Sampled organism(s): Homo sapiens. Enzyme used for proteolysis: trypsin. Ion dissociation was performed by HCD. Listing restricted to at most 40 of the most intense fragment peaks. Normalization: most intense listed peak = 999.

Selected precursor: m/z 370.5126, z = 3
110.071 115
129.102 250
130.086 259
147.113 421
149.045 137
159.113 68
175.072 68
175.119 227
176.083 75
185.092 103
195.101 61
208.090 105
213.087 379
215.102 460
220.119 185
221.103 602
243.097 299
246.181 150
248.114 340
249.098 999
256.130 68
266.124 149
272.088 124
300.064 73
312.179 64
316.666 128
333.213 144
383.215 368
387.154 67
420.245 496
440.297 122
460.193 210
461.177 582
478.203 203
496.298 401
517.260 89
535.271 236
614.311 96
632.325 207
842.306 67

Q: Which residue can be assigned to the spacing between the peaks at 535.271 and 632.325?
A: For a gap of 97.054, the match is proline (P), with residue mass 97.053.

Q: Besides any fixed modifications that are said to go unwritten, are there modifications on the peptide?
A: No modifications to list.

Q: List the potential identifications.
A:
#1 QHPDPDSSVK, probability 0.99

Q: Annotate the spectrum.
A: [(249.098, "b2-NH3"), (461.177, "b4-NH3"), (420.245, "y4"), (147.113, "y1"), (213.087, "PD internal"), (248.114, "b2-H2O"), (130.086, "y1-NH3"), (129.102, "y1-H2O"), (535.271, "y5"), (460.193, "b4-H2O"), (632.325, "y6"), (478.203, "b4"), (246.181, "y2"), (266.124, "b2"), (333.213, "y3"), (316.666, "y6²⁺"), (110.071, "H immonium"), (185.092, "PD-CO internal"), (614.311, "y6-H2O"), (517.260, "y5-H2O"), (175.072, "SS internal"), (387.154, "PDSS internal")]

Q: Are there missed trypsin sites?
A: Missed cleavages: none.